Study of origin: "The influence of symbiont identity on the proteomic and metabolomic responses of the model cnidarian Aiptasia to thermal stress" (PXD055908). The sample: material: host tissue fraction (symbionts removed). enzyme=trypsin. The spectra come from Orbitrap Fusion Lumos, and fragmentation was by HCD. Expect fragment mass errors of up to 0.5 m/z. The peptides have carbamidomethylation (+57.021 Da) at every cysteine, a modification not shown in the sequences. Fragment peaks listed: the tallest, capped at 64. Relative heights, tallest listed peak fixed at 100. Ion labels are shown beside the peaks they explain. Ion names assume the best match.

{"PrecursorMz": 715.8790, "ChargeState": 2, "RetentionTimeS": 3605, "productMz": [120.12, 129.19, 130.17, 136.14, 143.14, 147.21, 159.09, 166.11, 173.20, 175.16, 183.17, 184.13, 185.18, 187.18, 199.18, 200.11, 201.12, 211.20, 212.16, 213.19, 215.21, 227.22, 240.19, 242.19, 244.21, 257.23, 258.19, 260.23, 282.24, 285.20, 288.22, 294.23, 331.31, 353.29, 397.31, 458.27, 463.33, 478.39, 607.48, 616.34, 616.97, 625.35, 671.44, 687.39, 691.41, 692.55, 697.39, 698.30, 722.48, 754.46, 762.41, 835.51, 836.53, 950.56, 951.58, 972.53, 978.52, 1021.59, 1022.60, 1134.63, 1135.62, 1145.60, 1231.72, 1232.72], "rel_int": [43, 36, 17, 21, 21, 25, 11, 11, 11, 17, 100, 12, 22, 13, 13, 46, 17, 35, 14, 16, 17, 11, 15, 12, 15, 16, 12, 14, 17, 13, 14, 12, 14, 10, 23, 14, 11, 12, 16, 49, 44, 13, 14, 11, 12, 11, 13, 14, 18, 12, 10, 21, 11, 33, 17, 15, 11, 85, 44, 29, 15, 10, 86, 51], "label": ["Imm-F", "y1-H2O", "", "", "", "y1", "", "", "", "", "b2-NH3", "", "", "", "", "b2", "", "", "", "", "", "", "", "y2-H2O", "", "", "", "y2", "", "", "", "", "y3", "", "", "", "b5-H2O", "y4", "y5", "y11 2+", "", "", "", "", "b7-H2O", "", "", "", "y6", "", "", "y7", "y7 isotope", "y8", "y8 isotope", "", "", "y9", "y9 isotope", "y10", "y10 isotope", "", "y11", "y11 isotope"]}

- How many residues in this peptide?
  It contains 13 residues.

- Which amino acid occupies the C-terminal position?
  K, lysine.

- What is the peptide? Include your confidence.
  AQPLADIDEFALK
Estimated confidence: very high, 99%
Other possibilities: none in contention

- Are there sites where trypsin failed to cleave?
  Zero.

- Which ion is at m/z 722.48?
  Peak at m/z 722.48, assigned y6: the last 6 residues (DEFALK), charge 1+.

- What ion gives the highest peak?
  m/z 183.17 is labelled b2-NH3, which refers to the first 2 residues (AQ), charge 1+ after loss of ammonia.

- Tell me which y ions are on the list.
  y1, y2, y3, y4, y5, y6, y7, y8, y9, y10 and y11.